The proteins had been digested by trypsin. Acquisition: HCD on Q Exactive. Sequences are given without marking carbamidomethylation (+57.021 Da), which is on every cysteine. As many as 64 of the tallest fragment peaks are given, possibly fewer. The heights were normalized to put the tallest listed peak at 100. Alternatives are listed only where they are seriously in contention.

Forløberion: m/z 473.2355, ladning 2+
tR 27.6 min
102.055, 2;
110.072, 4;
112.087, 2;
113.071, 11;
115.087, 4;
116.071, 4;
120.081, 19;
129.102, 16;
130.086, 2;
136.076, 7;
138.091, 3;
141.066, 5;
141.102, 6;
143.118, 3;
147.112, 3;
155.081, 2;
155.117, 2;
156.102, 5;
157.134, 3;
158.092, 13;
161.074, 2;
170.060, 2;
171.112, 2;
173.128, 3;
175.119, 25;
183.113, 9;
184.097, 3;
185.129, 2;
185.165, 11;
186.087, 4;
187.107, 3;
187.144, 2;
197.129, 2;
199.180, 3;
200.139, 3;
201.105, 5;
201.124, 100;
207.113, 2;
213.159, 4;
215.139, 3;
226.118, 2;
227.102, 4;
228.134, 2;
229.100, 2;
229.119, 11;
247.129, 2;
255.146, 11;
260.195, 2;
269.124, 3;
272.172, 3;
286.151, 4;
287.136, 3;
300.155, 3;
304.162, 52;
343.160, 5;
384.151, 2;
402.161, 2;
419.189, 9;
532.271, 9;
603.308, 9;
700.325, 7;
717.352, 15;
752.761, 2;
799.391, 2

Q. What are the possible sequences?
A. DLNALDER
Confidence: near certain
Competing matches: none

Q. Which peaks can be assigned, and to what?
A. {"102.055": "E immonium", "112.087": "R-NH3 immonium", "157.134": "int. AL-CO", "158.092": "y1-NH3", "175.119": "y1", "185.129": "int. AL", "186.087": "int. NA", "200.139": "int. LN-CO", "201.124": "a2", "228.134": "int. LN", "229.119": "b2", "286.151": "y2-H2O", "287.136": "y2-NH3", "300.155": "int. ALD", "304.162": "y2", "343.160": "b3", "402.161": "y3-NH3", "419.189": "y3", "532.271": "y4", "603.308": "y5", "700.325": "y6-NH3", "717.352": "y6"}